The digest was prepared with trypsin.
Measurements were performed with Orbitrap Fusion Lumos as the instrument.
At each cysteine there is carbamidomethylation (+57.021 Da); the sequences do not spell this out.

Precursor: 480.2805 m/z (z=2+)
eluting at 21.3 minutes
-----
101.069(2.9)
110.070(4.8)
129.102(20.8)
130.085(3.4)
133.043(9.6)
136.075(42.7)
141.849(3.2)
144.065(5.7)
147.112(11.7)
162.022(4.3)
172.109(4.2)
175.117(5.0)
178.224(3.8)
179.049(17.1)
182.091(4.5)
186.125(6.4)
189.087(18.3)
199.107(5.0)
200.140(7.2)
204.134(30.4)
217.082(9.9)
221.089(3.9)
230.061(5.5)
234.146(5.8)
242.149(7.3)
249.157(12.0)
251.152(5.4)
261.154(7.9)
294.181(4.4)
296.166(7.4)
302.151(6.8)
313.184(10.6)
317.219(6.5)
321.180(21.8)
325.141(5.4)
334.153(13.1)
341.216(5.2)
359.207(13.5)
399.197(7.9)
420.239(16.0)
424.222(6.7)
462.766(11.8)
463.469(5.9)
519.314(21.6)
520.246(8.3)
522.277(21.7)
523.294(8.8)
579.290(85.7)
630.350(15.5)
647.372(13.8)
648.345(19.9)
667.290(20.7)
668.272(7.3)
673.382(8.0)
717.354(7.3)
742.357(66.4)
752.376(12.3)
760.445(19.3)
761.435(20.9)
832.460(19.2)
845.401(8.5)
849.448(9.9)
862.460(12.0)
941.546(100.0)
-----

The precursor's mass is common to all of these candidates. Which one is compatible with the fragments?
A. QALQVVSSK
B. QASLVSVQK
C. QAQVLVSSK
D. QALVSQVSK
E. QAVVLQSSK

QALQVVSSK, choice A. Matches (b and y ions) = 8 for A, 2 for B, 5 for C, 5 for D and 4 for E.

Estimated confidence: 0.99
Matched peaks: y1-H2O+ (129.102) | y1-NH3+ (130.085) | y1+ (147.112) | a2+ (172.109) | b2-H2O+ (182.091) | y2+ (234.146) | y5-H2O++ (251.152) | b3-NH3+ (296.166) | b3+ (313.184) | y3+ (321.180) | y4+ (420.239) | b4-NH3+ (424.222) | y5+ (519.314) | b5-NH3+ (523.294) | y6-NH3+ (630.350) | y6+ (647.372) | y7+ (760.445)